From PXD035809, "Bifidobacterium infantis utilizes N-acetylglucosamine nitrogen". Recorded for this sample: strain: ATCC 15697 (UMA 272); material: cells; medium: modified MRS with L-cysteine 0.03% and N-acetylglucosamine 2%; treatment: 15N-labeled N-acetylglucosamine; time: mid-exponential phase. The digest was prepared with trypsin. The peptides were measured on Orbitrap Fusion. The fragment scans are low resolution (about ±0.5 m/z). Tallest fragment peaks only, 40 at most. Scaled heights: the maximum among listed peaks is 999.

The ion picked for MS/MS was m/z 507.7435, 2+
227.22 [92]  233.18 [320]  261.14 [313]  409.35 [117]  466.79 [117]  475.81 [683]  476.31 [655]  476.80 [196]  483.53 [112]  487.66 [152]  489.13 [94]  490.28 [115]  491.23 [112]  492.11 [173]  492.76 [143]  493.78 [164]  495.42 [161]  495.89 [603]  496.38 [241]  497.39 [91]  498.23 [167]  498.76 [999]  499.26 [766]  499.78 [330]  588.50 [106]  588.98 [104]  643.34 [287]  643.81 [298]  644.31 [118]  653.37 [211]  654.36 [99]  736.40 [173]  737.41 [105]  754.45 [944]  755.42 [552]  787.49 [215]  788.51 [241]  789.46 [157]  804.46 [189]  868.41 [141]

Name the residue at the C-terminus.
Lysine, written K.

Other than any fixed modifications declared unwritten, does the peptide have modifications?
Yes - oxidation on M1.

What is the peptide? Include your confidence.
#1 M(ox)LTDEYVK - 99%

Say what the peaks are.
498.76: p-H2O++
754.45: y6
755.42: y6 isotope
233.18: a2
261.14: b2
653.37: y5
736.40: y6-H2O
868.41: b7
409.35: y3
737.41: y6-H2O isotope
654.36: y5 isotope

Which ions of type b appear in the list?
b2 and b7.